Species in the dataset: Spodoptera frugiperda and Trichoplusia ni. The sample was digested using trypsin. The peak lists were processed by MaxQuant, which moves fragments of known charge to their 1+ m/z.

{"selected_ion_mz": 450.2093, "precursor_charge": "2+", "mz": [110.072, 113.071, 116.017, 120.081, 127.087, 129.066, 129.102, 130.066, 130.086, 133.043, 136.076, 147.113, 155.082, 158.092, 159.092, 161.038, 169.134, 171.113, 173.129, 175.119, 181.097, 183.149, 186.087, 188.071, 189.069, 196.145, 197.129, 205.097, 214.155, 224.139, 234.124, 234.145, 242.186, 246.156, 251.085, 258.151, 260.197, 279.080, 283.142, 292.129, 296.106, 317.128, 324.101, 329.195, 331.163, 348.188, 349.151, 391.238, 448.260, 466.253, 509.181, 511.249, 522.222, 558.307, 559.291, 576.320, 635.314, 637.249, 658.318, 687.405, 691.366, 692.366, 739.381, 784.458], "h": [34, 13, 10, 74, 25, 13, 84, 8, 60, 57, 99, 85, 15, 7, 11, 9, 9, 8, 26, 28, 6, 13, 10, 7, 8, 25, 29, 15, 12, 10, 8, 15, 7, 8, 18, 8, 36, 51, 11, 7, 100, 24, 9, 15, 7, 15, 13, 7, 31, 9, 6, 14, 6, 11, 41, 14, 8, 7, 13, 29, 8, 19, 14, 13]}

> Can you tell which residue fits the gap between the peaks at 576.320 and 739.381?
The distance between the peaks is 163.061, which fits the residue mass of tyrosine (Y), 163.063.

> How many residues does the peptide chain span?
7 amino acid residues.

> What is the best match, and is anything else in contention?
1) C[+57.0215]YQGMLK (confidence 0.99)

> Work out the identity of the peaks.
296.106  a2
136.076  imm. Y
147.113  y1
129.102  y1-H2O
130.086  y1-NH3
133.043  a1
559.291  y5-NH3
260.197  y2
448.260  y4
317.128  internal QGM
739.381  y6
576.320  y5
349.151  internal YQG
324.101  b2
242.186  y2-H2O
391.238  y3
509.181  b4

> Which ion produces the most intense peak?
The annotation at m/z 296.106 is a2, which stands for the first 2 residues (CY), charge 1+, minus CO.

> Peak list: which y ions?
y1, y2, y3, y4, y5 and y6.

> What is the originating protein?
Elongation factor G, mitochondrial (LOC118273526, A0A9R0ENB6, Spodoptera frugiperda), residues 368 to 374 (shared; other genes: 2).

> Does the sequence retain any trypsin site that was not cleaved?
None were missed.